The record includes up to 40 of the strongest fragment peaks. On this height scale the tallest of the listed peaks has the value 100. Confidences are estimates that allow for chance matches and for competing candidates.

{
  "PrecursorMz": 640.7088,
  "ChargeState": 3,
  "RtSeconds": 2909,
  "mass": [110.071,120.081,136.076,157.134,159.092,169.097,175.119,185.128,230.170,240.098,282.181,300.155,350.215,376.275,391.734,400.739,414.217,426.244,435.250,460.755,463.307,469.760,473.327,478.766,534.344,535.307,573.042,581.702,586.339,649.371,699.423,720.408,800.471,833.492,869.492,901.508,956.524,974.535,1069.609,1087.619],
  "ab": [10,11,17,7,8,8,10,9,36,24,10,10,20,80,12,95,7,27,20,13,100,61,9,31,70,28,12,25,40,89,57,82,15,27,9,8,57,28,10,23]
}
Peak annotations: int(LA-CO) 157.134; int(LA) 185.128; cleaved tag 230.170; int(EGL) 300.155; y1 376.275; y2 463.307; y3 534.344; b4 586.339; y4 649.371; b5 699.423; y5 720.408; b6 800.471; y6 833.492; b7-H2O 869.492; b8-H2O 956.524; b8 974.535; b9-H2O 1069.609; b9 1087.619
Proposed peptides:
#1 (+229.16)-GEGLLTSSLLADASK(+229.16), probability 99%
Modified residues: a TMT 6/10/11-plex tag on the N-terminus and a TMT 6/10/11-plex tag on K15
Elemental formula: C78[13C]8H148N18[15N]2O28
Calculated monoisotopic mass: 1919.0981 Da
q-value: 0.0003
Measured neutral mass: 1919.105 Da
Residues the ladder does not order: G1-L4

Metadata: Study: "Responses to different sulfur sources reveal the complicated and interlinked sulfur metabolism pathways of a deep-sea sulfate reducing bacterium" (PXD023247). The sample under study is from Oceanidesulfovibrio marinus. Conditions of this sample: run type: fraction series; strain: CS1; material: cells. Digestion was done with trypsin. Spectra were acquired by HCD fragmentation; the instrument was Q Exactive Plus.